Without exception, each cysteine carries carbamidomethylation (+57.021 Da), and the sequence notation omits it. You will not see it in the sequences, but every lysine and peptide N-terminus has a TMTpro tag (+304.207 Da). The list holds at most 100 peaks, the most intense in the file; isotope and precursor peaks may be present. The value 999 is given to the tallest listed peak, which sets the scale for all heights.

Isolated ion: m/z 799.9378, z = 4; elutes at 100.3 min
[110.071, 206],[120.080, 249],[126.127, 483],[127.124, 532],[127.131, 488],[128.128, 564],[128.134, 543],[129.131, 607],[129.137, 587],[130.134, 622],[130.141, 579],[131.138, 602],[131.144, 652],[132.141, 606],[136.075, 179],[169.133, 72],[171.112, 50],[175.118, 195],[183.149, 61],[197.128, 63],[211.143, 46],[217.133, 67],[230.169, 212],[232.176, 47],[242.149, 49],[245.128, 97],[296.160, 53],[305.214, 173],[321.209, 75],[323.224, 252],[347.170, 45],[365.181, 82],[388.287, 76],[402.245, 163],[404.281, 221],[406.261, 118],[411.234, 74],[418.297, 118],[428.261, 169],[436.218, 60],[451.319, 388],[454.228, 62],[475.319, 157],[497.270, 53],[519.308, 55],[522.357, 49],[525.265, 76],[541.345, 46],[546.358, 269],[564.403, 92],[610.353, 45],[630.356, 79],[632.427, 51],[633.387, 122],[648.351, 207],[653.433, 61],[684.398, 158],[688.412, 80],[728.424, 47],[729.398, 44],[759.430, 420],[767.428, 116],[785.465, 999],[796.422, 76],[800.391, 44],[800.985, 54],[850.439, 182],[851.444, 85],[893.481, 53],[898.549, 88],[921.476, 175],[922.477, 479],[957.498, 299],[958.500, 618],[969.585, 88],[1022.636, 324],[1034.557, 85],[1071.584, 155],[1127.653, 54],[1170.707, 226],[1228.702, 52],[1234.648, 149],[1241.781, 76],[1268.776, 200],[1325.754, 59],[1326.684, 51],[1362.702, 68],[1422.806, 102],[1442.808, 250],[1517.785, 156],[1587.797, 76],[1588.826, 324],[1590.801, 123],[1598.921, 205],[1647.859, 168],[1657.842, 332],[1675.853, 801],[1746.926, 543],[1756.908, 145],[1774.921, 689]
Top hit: TLSSPSNRPSGEASVPPTSAALPFLPVGR - near certain, 99%
Calculated monoisotopic mass: 3195.7213 Da | Precursor mass error: +0.3 ppm | Explained intensity: 59% | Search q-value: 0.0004 | Stretches of unproven order: L2-E12, S19-A20, P26-G28
Peak labels:
175.118  y1
428.261  y4
541.345  y5
688.412  y6
785.465  y7
898.549  y8
969.585  y9
1127.653  y11
1228.702  y12
1325.754  y13
1422.806  y14
406.261  b1
1517.785  b12
1588.826  b13
1675.853  b14
1774.921  b15
411.234  y4-17
1657.842  b14-18
1756.908  b15-18
1647.859  a14
1746.926  a15
296.160  internal PPT
454.228  internal PPTSA
525.265  internal PPTSAA
120.080  F immonium
305.214  tag ion
126.127  reporter ion
127.124  reporter ion
127.131  reporter ion
128.128  reporter ion
128.134  reporter ion
129.131  reporter ion
129.137  reporter ion
130.134  reporter ion
130.141  reporter ion
131.138  reporter ion
131.144  reporter ion
132.141  reporter ion
Likely interfering peptide: VAASCGAIQYIPTELDQVR (3+), giving y3 402.245, b2 475.319, b3 546.358, y5 630.356, b4 633.387, b6 850.439, b7 921.476, y8 957.498, b8 1034.557

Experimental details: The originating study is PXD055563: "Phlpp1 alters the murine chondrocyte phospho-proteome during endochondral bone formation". Origin (species): Mus musculus. The enzyme used for digestion was trypsin. Tandem mass spectra were obtained on Orbitrap Fusion Lumos.